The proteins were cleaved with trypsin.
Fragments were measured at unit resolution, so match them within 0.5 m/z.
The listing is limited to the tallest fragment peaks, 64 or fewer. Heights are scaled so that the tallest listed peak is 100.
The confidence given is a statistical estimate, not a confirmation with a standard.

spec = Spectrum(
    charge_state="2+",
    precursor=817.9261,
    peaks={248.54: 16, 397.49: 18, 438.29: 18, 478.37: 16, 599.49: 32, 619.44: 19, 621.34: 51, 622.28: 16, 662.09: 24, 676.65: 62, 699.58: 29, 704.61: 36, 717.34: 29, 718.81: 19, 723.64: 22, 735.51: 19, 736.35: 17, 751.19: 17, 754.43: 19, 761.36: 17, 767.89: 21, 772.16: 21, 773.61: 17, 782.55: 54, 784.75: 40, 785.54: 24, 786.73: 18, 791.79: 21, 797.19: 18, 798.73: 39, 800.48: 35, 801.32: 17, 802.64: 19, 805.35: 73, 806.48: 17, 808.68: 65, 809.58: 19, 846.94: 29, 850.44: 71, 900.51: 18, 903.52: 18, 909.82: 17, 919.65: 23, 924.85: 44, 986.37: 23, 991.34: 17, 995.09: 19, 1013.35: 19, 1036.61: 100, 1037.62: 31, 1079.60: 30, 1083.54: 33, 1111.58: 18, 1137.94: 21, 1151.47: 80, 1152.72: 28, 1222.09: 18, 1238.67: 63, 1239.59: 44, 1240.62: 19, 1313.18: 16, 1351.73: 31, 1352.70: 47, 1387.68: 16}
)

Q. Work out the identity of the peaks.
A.
| m/z | ion |
|---|---|
| 621.34 | y_5 |
| 735.51 | y_6 +N |
| 850.44 | y_7 +D |
| 1036.61 | y_8 +W |
| 1151.47 | y_9 +D |
| 1238.67 | y_10 +S |
| 1351.73 | y_11 +L |
| 676.65 | y_11++ |
| 761.36 | y_13++ +GI |
| 397.49 | b_4 |
| 599.49 | b_6 +SD |
| 900.51 | b_8 +WD |
| 1111.58 | b_10 +NP |
| 1387.68 | b_12 +YL |
| 808.68 | precursor-H2O++ |
| 622.28 | y_5 iso1 |
| 1037.62 | y_8 iso1 |
| 1239.59 | y_10 iso1 |

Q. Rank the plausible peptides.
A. LGILSDWDNPYLTK
Match probability: 0.99

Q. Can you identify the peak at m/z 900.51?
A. m/z 900.51 = b_8; the first 8 residues (LGILSDWD), charge 1+.